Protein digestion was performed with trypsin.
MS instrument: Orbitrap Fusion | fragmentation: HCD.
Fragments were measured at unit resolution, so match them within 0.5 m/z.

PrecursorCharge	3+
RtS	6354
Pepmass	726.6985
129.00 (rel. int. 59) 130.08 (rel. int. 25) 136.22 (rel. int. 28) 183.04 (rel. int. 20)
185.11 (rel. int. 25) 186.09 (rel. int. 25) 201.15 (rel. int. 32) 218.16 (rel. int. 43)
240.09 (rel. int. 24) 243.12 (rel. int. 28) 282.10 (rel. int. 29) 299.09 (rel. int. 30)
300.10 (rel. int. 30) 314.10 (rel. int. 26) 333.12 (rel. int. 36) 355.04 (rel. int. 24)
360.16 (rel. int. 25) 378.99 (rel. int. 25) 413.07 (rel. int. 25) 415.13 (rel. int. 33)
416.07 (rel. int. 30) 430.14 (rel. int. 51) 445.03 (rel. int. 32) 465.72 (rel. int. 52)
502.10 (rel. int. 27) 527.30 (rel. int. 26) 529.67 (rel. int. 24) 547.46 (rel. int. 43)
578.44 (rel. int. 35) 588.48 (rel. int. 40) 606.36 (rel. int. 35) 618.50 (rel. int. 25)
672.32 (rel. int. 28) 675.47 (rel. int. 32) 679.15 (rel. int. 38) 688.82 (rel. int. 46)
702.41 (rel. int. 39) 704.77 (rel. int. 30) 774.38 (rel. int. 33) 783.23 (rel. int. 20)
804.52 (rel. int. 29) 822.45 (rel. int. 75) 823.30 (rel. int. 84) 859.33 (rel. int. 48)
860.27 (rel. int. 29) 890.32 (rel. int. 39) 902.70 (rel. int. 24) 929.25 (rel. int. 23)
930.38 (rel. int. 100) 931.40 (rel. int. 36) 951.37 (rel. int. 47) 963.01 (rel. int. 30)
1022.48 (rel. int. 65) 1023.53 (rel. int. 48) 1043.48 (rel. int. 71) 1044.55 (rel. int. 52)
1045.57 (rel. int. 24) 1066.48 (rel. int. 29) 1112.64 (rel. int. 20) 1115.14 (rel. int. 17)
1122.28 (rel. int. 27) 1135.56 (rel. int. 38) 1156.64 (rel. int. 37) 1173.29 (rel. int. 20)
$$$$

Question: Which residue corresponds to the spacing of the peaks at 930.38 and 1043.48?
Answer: The spacing of 113.10 matches leucine or isoleucine (L/I), whose residue mass is 113.08.

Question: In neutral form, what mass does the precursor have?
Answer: By the relation M = (m/z − 1.00728) × 3, M is 2177.074 Da.

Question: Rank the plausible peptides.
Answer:
1. KDEEDLEALIAEFQTLDAK | 99%

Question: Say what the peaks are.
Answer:
- y2, 218.16
- y3, 333.12
- b7(2+), 430.14
- b8(2+), 465.72
- b4, 502.10
- y5, 547.46
- y6, 675.47
- b12(2+), 679.15
- y7, 822.45
- b7, 859.33
- b7 iso1, 860.27
- b8, 930.38
- b8 iso1, 931.40
- y8, 951.37
- y9, 1022.48
- y9 iso1, 1023.53
- b9, 1043.48
- b9 iso1, 1044.55
- y10, 1135.56
- b10, 1156.64

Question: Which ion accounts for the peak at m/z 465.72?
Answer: m/z 465.72 is labelled b8(2+), which refers to the first 8 residues (KDEEDLEA), charge 2+.

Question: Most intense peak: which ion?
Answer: m/z 930.38 corresponds to b8, i.e. the first 8 residues (KDEEDLEA), charge 1+.

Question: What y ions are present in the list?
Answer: y2, y3, y5, y6, y7, y8, y9 and y10.

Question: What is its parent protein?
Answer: Kelch domain containing 4 L homeolog (klhdc4.L, Q7ZY46), residues 31 to 49 (not unique: other genes encoding it, 1).